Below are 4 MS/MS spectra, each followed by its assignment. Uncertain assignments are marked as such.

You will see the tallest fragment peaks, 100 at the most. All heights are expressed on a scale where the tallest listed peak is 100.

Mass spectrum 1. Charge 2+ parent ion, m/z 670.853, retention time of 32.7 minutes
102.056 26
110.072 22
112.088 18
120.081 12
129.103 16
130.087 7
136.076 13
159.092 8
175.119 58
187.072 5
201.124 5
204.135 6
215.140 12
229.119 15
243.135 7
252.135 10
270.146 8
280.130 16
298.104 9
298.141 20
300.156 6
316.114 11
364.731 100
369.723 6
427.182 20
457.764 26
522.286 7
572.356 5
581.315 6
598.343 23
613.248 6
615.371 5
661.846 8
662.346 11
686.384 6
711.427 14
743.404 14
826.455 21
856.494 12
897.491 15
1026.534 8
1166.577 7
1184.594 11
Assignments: nothing assigned
Possible peptides: no confident match
Neutral mass: 1339.691 Da

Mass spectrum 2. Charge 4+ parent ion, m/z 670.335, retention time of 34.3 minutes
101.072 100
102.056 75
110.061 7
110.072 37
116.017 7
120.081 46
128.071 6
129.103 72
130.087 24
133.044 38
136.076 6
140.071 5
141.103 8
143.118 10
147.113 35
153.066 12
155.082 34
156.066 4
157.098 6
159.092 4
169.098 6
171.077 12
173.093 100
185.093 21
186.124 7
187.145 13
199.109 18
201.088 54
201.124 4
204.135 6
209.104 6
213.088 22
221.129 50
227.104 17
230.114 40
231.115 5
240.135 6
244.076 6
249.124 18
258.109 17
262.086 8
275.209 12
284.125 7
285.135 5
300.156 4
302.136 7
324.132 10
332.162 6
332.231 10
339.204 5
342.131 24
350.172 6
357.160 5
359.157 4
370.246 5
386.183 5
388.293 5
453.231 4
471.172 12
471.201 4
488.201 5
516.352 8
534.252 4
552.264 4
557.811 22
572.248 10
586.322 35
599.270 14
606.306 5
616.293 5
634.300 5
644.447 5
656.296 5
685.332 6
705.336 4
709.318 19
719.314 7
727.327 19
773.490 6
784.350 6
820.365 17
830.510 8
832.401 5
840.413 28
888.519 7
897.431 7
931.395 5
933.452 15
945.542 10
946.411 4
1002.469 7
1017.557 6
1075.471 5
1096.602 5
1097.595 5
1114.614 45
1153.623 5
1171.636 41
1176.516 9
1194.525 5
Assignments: y1 = 147.113, y2 = 275.209, y3 = 388.293, y4 = 516.352, y5 = 644.447, y6 = 773.490, y7 = 888.519, y8 = 1017.557, y9 = 1114.614, y9++ = 557.811, b2 = 258.109, b3 = 359.157, y1-H2O = 129.103, y1-NH3 = 130.087, y9-H2O = 1096.602, y9-NH3 = 1097.595, a1 = 101.072, a2 = 230.114, internal-ADI = 300.156, internal-HAD = 324.132, internal-TFT-H2O = 332.162, internal-PED = 342.131, internal-TFT = 350.172, internal-KQI = 370.246, internal-TFH = 386.183, internal-PEDE = 471.172, internal-FHAD = 471.201, internal-PEDEK = 599.270, internal-PEDEKQ = 727.327, immonium E = 102.056, immonium H = 110.072, immonium F = 120.081, immonium C(cam) = 133.044
Possible peptides:
- [Carbamidomethyl]-AETFTFHADIC[Carbamidomethyl]TLPEDEKQIKK 0.20
- AETFTFH[Carbamidomethyl]ADIC[Carbamidomethyl]TLPEDEKQIKK 0.15
The peaks do not settle the modification site.
Neutral mass: 2677.311 Da

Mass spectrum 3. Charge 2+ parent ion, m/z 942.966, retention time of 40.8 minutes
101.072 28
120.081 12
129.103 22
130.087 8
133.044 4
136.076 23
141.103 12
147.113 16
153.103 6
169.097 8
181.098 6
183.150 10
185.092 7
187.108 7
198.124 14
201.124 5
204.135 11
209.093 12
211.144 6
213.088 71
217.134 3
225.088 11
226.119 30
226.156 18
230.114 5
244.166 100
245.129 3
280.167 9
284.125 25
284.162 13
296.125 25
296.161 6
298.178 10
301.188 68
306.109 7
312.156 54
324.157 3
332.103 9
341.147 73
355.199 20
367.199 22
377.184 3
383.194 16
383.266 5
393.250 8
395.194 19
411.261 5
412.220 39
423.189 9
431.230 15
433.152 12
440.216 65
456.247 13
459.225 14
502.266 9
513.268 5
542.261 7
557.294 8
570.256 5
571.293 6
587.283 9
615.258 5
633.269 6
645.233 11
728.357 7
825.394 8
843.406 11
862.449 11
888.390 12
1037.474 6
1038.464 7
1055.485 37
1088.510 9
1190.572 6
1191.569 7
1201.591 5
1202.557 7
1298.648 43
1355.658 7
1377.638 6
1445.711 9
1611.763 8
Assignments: y1 = 147.113, y2 = 204.135, y3 = 301.188, y14 = 1298.648, y1-H2O = 129.103, y1-NH3 = 130.087, y2-NH3 = 187.108, y3-NH3 = 284.162, y4-NH3 = 355.199, y5-NH3 = 412.220, immonium Q = 101.072, immonium F = 120.081
Possible peptides:
- GQPGVM[Oxidation]GFPGPKGNDGAPGK at M+1 0.60
Neutral mass: 1883.917 Da (M+1 peak)

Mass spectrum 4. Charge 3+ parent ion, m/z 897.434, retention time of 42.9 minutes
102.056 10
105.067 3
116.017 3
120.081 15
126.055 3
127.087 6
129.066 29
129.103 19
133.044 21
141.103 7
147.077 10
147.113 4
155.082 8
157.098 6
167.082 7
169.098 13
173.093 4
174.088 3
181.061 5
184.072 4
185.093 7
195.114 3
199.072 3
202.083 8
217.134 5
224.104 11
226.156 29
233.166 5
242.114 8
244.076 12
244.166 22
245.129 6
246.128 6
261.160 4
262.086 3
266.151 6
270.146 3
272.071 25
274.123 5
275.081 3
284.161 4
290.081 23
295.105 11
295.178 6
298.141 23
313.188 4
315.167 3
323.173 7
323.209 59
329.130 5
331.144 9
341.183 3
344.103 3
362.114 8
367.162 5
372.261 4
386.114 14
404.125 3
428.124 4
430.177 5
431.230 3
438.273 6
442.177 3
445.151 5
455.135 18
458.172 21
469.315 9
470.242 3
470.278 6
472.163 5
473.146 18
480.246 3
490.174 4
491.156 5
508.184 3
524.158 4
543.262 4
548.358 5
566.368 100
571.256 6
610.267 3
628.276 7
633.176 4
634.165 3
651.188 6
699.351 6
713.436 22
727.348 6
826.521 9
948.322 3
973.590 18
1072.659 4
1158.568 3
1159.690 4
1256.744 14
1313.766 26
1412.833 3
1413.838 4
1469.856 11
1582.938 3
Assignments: y1 = 147.113, y2 = 244.166, y3 = 372.261, y4 = 469.315, y5 = 566.368, y6 = 713.436, y7 = 826.521, y8 = 973.590, y9 = 1072.659, y10 = 1159.690, y11 = 1256.744, y12 = 1313.766, y13 = 1412.833, y14 = 1469.856, y15 = 1582.938, b2 = 290.081, b3 = 404.125, b4 = 491.156, b5 = 651.188, b8 = 948.322, y1-H2O = 129.103, y2-H2O = 226.156, b2-H2O = 272.071, b3-H2O = 386.114, b4-H2O = 473.146, b5-H2O = 633.176, b5-NH3 = 634.165, a1 = 102.056, a2 = 262.086, internal-GP-CO = 127.087, internal-PA-CO = 141.103, internal-GP = 155.082, internal-GV = 157.098, internal-PS-H2O = 167.082, internal-PA = 169.098, internal-NS-CO = 174.088, internal-NS-H2O = 184.072, internal-PS = 185.093, internal-PP = 195.114, internal-NS = 202.083, internal-FP-CO = 217.134, internal-GPS-H2O = 224.104, internal-FI-CO = 233.166, internal-GPS = 242.114, internal-FP = 245.129, internal-C[Carbamidomethyl]L-CO = 246.128, internal-FI = 261.160, internal-PSV-H2O = 266.151, internal-C[Carbamidomethyl]L = 274.123, internal-C[Carbamidomethyl]N = 275.081, internal-PSV = 284.161, internal-PAE = 298.141, internal-PPK = 323.209, internal-C[Carbamidomethyl]PA = 329.130, internal-C[Carbamidomethyl]LG = 331.144, internal-VGPS = 341.183, internal-C[Carbamidomethyl]NS-H2O = 344.103, internal-C[Carbamidomethyl]NS = 362.114, internal-PSVF = 431.230, internal-C[Carbamidomethyl]PAE = 458.172, internal-FPPK = 470.278, internal-PAEC[Carbamidomethyl]L = 571.256, internal-PAEC[Carbamidomethyl]LG = 628.276, immonium F = 120.081, immonium C(cam) = 133.044, y13 iso1 = 1413.838
Possible peptides:
- EC[Carbamidomethyl]NSC[Carbamidomethyl]PAEC[Carbamidomethyl]LGVGPSVFIFPPKPK 0.75
Neutral mass: 2689.280 Da

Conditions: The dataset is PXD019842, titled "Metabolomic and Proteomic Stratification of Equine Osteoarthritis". Taxonomy: Equus caballus. Proteins were digested with trypsin. The experiment used Q Exactive as its mass spectrometer.